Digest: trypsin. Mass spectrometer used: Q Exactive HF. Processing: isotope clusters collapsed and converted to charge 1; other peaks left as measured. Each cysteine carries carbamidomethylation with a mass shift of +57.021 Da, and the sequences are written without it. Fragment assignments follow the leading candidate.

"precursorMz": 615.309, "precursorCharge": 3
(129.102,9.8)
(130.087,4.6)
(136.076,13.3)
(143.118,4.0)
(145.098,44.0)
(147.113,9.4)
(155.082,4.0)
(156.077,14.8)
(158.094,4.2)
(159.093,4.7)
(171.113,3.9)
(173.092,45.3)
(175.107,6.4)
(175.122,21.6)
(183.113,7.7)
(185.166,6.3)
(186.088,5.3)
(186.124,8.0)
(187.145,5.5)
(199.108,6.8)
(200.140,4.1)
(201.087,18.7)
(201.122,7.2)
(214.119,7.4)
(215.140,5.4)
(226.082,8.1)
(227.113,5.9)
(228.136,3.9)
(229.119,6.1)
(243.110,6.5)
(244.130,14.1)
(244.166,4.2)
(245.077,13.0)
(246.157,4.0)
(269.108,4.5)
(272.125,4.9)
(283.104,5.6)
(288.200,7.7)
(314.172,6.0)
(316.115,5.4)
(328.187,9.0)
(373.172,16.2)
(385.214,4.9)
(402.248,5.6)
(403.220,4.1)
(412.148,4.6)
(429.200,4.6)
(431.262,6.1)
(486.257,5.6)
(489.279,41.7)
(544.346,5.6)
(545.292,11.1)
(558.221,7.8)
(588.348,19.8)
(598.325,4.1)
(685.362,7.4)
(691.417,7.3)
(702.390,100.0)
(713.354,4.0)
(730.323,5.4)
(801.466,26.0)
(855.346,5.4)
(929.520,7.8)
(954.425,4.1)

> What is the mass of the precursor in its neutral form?
The calculation (m/z − 1.00728) × 3 returns 1842.905 Da.

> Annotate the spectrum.
702.39 y6 | 173.09 b2 | 145.10 a2 | 489.28 y4 | 801.47 y7 | 175.12 y1 | 588.35 y5 | 201.09 internal AE | 373.17 b4 | 244.13 b3 | 245.08 internal DE | 186.12 internal VN-CO | 929.52 y8 | 288.20 y2 | 214.12 internal VN | 685.36 y6-NH3 | 201.12 internal ID-CO | 243.11 internal NQ | 229.12 internal ID | 314.17 internal AEI | 486.26 b5 | 402.25 y3 | 730.32 b7 | 316.12 internal DEA | 186.09 internal AN | 272.13 internal AAE | 429.20 internal AEID | 158.09 y1-NH3 | 200.14 internal QV-CO | 155.08 b2-H2O | 228.14 internal QV

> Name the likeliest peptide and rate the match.
  TAAEIDEANQVNVSNLR	almost certain, 99%

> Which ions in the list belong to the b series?
b2, b3, b4, b5 and b7.